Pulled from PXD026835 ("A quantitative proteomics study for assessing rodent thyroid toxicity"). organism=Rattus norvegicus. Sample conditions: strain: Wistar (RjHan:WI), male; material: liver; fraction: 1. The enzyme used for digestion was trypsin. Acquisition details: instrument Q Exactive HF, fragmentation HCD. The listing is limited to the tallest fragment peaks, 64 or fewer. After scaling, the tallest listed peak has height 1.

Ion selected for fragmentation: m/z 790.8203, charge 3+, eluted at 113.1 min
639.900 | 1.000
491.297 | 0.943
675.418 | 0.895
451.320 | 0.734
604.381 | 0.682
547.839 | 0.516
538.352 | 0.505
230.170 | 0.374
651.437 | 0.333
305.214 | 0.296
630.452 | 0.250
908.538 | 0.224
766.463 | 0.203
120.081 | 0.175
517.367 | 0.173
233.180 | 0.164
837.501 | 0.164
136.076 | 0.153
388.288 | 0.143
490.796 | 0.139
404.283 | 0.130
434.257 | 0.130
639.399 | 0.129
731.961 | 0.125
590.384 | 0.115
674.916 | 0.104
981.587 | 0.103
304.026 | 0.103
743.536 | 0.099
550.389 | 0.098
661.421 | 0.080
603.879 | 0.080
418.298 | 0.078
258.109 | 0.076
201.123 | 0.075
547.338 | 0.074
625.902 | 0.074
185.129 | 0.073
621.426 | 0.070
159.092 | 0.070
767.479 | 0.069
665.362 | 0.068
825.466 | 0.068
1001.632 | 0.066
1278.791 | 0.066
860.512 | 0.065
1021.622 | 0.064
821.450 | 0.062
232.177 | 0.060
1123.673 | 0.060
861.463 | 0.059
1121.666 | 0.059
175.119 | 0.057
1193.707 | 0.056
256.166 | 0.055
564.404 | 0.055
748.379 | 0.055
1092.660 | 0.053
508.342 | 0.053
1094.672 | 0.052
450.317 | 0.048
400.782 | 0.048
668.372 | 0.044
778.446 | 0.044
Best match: [TMTpro]-EK[TMTpro]DILAAIAADLSK[TMTpro]
Estimated probability: 99%
Not ruled out: none close
Modifications: a TMTpro tag on the N-terminus, a TMTpro tag on K2 and a TMTpro tag on K14
Intensity explained: 67%
Backbone bonds with an ion: 12 of 13
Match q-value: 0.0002
Observed mass: 2369.439 Da
Residues whose order the peaks leave open: K2-D3
Annotated peaks:
y1	451.320
y2	538.352
y3	651.437
y4	766.463
y5	837.501
y6	908.538
y7	1021.622
y8	1092.660
b1	434.257
b3	981.587
b3²⁺	491.297
b4	1094.672
b4²⁺	547.839
b5²⁺	604.381
b6	1278.791
b6²⁺	639.900
b7²⁺	675.418
b8²⁺	731.961
b9²⁺	767.479
b11²⁺	860.512
internal-LA	185.129
internal-LS	201.123
internal-LAA	256.166
internal-AAD	258.109
internal-K[TMTpro]DI	661.421
whole tag	305.214